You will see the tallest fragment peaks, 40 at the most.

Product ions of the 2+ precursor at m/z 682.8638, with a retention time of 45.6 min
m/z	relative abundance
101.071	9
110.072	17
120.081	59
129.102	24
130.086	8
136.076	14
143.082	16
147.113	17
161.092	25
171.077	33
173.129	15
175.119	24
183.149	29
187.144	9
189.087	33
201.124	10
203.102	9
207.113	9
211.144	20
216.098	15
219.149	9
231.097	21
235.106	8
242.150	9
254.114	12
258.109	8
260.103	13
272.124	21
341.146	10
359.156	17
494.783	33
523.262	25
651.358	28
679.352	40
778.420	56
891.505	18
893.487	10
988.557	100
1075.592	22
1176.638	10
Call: TELQEIPEHLR
Certainty: 75%
Other candidates: TEQLEIPEHLR (prob. 10%)
Explained peaks (top candidate): immonium Q 101.071; immonium H 110.072; y1 175.119; a2 203.102; b2 231.097; y5 651.358; y7 893.487

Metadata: Species sampled: Drosophila melanogaster. Digestion was done with trypsin. Instrument and fragmentation method: Q Exactive, HCD.